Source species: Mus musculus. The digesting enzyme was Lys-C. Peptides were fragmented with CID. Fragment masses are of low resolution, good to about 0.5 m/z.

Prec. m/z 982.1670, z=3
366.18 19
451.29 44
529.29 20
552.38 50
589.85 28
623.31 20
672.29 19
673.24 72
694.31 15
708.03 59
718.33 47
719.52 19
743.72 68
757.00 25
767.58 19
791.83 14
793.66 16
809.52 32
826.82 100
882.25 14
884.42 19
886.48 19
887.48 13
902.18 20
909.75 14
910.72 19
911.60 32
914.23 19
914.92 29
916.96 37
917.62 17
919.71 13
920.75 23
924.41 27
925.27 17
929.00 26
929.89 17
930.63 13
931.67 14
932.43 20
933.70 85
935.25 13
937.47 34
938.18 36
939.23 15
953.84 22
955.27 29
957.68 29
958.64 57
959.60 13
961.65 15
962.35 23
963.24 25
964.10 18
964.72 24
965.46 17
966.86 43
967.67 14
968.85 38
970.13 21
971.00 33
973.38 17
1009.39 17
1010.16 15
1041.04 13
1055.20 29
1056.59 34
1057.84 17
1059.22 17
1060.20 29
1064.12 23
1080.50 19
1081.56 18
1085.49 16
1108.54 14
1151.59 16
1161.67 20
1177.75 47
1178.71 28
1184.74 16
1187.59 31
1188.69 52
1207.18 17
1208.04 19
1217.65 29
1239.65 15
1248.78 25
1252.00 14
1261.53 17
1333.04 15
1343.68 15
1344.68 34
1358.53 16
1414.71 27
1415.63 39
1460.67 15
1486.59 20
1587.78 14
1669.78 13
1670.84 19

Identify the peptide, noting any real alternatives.
* [TMTpro]-QADVPAAVTDAAATT[Phospho]PAAEDAATK[TMTpro], probability 0.85
* [TMTpro]-QADVPAAVTDAAAT[Phospho]TPAAEDAATK[TMTpro], probability 0.10

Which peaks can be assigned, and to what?
y(1): 451.29
y(2): 552.38
y(3): 623.31
y(4): 694.31
b(12)++: 708.03
b(4): 718.33
b(4) 13C: 719.52
b(13)++: 743.72
y(5): 809.52
b(15)++ or b(16)-H3PO4++: 884.42
b(6): 886.48
b(6) 13C: 887.48
b(17)-H3PO4++: 919.71
b(18)-H3PO4++: 955.27
b(7): 957.68
b(17)++: 968.85
y(7): 1009.39
b(8): 1056.59
y(8): 1080.50
b(21)++: 1161.67
y(9): 1177.75
y(9) 13C: 1178.71
b(11): 1343.68
y(10): 1358.53
b(12): 1414.71
b(15)-H3PO4: 1669.78

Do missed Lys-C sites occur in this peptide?
Zero.